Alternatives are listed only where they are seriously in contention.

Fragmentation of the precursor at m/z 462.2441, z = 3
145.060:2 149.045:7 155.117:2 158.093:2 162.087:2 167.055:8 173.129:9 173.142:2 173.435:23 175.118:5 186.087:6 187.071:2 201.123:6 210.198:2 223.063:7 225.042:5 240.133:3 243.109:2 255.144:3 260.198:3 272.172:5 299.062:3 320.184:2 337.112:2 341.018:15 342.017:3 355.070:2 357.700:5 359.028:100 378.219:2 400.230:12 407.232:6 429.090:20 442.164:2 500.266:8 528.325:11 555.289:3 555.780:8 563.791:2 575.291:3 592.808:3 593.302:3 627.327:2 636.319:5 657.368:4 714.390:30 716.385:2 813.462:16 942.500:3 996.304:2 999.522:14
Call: LSGQGEVGEKGAPR (very high, 99%)
Modifications: none; Theoretical neutral mass: 1383.7106 Da; Error: -0.1 ppm; Share of listed intensity explained: 44%; Backbone bonds with an ion: 11 of 13; Species: Clostridioides difficile
Peak labels:
145.060 2 int(SG)
149.045 7 ?
155.117 2 ?
158.093 2 y1-NH3
162.087 2 ?
167.055 8 ?
173.129 9 a2
173.142 2 ?
173.435 23 ?
175.118 5 y1
186.087 6 int(GQ)
187.071 2 int(GE)
201.123 6 b2
210.198 2 ?
223.063 7 ?
225.042 5 ?
240.133 3 b3-H2O
243.109 2 int(GQG)
255.144 3 y2-NH3
260.198 3 ?
272.172 5 y2
299.062 3 ?
320.184 2 y6-H2O 2+
337.112 2 ?
341.018 15 ?
342.017 3 ?
355.070 2 ?
357.700 5 y7 2+
359.028 100 ?
378.219 2 ?
400.230 12 y4
407.232 6 y8 2+
429.090 20 ?
442.164 2 ?
500.266 8 y10 2+
528.325 11 y5
555.289 3 y11-H2O 2+
555.780 8 y11-NH3 2+
563.791 2 ?
575.291 3 ?
592.808 3 y12 2+
593.302 3 ?
627.327 2 ?
636.319 5 y13 2+
657.368 4 y6
714.390 30 y7
716.385 2 ?
813.462 16 y8
942.500 3 y9
996.304 2 ?
999.522 14 y10

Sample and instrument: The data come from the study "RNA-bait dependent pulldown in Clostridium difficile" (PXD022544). The sample was obtained from Clostridioides difficile 630. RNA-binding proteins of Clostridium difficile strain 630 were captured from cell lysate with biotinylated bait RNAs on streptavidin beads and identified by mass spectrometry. Proteolytic enzyme: trypsin. Instrument and fragmentation method: Orbitrap Fusion, HCD.